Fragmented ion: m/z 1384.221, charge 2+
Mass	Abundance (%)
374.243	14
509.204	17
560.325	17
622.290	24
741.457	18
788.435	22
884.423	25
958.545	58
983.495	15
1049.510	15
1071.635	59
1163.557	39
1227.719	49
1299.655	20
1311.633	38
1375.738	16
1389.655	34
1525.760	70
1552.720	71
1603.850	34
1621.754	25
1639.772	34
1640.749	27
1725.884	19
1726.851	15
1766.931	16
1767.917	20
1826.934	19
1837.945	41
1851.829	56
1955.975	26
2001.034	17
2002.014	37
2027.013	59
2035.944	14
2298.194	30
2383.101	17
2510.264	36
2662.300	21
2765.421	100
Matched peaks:
| m/z | ion |
|---|---|
| 509.204 | y4 |
| 622.290 | y5 +I |
| 884.423 | y7 +YV |
| 983.495 | y8 +V |
| 1311.633 | y11 +NDV |
| 1525.760 | y13 +TI |
| 1725.884 | y15 +SI |
| 1826.934 | y16 +T |
| 1955.975 | y17 +E |
| 2027.013 | y18 +A |
| 741.457 | b7 |
Best match: VILSTNIAETSITINDVVYVIDSC[Carbamidomethyl]K
Chance of being right: 0.90
Formula: C121H203N29O42S
Share of listed intensity explained: 26%
Cleavages seen: 10 of 24
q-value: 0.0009
Source protein: ATP-dependent RNA helicase A (DHX9, Q08211)
Observed mass: 2766.427 Da
Stretches of unproven order: V1-I7, S11-I12, T13-I14, N15-V17, Y19-V20, D22-K25

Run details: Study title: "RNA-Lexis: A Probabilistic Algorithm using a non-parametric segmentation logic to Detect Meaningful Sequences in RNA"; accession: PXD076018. Derived from Homo sapiens. The proteins had been digested by trypsin. Source instrument: Orbitrap Exploris 480. Charge deconvolution was applied to those fragments whose charge was readable.